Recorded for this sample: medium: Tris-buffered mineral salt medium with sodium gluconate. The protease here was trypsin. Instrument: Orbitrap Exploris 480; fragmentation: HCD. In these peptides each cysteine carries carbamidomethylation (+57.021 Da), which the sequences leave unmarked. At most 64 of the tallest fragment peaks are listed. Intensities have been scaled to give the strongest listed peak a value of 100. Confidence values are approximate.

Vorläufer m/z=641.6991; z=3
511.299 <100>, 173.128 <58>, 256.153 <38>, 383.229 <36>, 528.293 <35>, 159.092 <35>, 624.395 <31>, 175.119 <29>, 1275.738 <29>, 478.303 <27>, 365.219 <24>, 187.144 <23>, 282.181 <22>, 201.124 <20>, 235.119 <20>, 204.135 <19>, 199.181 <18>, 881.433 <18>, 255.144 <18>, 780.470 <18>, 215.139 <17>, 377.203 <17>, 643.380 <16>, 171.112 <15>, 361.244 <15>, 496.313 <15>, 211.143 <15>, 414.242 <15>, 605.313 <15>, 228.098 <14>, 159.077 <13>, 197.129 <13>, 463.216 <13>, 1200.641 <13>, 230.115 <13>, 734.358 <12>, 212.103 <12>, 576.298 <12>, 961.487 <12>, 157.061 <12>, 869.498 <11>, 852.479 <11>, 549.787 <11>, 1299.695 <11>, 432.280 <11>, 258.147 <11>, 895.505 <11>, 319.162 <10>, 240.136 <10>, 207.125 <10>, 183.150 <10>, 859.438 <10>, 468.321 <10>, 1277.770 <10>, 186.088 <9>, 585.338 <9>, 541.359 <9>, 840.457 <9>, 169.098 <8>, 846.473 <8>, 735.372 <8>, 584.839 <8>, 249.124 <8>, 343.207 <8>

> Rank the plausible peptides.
{"ITQAPHPGLLN[Deamidated]GVLPAAPR": "98%"}

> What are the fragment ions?
175.119 y(1)+ +R; 343.207 y(3)+ +AP; 511.299 y(5)+ +PA; 256.153 y(5)++; 624.395 y(6)+ +L; 780.470 y(8)+ +GV; 895.505 y(9)+ +N[Deamidated]; 1275.738 y(13)+; 215.139 b(2)+ +IT; 414.242 b(4)+ +QA; 1200.641 b(12)+; 1299.695 b(13)+ +V; 255.144 y(2)-NH3+; 846.473 y(17)-NH3++; 197.129 b(2)-H2O+; 187.144 a(2)+; 240.136 internal PAA; 282.181 internal LPA

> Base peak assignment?
m/z 511.299, ion y(5)+, the last 5 residues (PAAPR), charge 1+.